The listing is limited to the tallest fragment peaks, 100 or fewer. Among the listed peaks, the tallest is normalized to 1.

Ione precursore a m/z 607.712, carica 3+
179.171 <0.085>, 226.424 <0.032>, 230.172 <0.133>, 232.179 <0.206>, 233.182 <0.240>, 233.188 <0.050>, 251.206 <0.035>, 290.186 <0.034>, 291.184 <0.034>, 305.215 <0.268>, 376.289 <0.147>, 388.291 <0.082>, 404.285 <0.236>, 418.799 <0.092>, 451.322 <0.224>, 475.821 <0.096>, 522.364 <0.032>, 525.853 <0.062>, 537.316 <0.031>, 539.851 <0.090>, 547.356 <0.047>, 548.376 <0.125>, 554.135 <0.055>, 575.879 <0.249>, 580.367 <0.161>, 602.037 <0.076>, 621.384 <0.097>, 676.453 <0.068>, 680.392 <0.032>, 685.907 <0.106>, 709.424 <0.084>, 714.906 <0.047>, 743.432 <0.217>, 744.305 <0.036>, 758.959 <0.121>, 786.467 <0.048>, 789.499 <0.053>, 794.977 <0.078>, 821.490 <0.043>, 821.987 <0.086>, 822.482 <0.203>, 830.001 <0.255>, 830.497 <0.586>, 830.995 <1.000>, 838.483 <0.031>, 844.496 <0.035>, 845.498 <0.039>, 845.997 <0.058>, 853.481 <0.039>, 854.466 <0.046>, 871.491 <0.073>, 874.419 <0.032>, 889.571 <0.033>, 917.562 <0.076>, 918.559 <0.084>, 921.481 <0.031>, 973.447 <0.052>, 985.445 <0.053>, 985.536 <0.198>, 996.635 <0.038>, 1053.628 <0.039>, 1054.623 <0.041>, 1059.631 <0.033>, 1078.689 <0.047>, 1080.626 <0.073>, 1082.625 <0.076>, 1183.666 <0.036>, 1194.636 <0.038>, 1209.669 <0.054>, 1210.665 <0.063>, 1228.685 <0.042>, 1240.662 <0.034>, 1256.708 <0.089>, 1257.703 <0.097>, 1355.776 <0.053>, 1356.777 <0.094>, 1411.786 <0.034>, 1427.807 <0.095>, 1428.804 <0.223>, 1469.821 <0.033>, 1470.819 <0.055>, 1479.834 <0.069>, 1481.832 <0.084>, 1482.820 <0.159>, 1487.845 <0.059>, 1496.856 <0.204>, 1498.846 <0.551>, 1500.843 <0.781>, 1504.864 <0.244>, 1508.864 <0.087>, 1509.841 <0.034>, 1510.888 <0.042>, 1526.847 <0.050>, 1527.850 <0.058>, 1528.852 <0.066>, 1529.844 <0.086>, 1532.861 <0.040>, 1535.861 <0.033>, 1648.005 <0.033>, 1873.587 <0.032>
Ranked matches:
1) [+304.2071]-VK[+304.2071]NQYEK[+304.2071] (prob. 0.99)
Mods: a TMTpro tag on the N-terminus, a TMTpro tag on K2 and a TMTpro tag on K7
Molecular formula: C64[13C]21H140N14[15N]6O22
Calculated mass: 1820.0978 Da
Intensity explained: 21%
Organism: Mus musculus
Precursor neutral mass: 1820.114 Da
Peaks accounted for: 305.22: cleaved tag, 404.29: b1, 451.32: y1, 743.43: y3, 985.54: y5, 580.37: y2, 376.29: a1, 685.91: b6^2, 621.38: b5^2, 475.82: b3^2, 418.80: b2^2, 539.85: b4^2, 709.42: y6^2, 602.04: precursor-NH3^3, 871.49: y4, 1078.69: b4, 854.47: y4-NH3, 853.48: y4-H2O

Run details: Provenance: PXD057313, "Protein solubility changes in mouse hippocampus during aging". Sample species: Mus musculus. Enzyme: trypsin. Mass spectrometer: Orbitrap Exploris 480. Fragmentation method: HCD.